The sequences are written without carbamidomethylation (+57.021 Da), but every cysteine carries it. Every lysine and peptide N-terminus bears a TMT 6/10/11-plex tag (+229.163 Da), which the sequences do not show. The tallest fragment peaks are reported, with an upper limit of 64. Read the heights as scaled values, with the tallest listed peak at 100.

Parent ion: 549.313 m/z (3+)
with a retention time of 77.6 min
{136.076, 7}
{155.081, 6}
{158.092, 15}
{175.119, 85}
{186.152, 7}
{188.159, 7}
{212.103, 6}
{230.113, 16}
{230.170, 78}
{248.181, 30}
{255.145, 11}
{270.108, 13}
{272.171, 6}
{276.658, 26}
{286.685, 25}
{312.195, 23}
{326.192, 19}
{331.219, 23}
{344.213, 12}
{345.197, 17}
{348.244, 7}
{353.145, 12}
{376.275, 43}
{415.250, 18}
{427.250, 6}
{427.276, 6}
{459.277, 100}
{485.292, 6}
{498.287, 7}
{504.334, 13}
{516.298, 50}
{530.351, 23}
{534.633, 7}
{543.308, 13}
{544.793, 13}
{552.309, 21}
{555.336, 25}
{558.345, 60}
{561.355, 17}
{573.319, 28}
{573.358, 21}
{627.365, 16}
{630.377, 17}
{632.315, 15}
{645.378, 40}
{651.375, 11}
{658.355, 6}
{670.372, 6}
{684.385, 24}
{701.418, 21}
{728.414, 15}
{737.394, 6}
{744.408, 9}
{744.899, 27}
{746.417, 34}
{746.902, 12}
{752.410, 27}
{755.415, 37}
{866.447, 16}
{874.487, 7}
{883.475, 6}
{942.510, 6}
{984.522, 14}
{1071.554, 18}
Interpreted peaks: {"175.119": "y1 +R", "286.685": "y4++ +QLR", "544.793": "y9++", "658.355": "y11++ +QV", "331.219": "b1 +T", "459.277": "b2 +Q", "558.345": "b3 +V", "645.378": "b4 +S", "746.417": "b5 +T", "874.487": "b6 +Q", "158.092": "y1-NH3", "427.276": "y3-NH3", "555.336": "y4-NH3", "684.385": "y5-NH3", "755.415": "y6-NH3", "883.475": "y7-NH3", "984.522": "y8-NH3", "1071.554": "y9-NH3", "627.365": "b4-H2O", "728.414": "b5-H2O", "530.351": "a3", "543.308": "precursor-H2O+++", "212.103": "int(TQ-H2O)", "230.113": "int(TQ)", "230.170": "whole tag"}
Likeliest peptide: TQVSTQAEQLRR 0.99
PTMs: only the fixed ones
Molecular formula: C65[13C]4H121N22[15N]O23
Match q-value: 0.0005

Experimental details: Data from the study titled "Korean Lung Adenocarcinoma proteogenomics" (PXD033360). Sample: Homo sapiens. Recorded for this sample: material: lung tissue; clinical group: never-smoker lung adenocarcinoma without EGFR or ALK alteration; extract: tryptic peptides, high-pH reversed-phase fraction, global proteome; fraction: 6. The digesting enzyme was trypsin. Acquired on Q Exactive with HCD.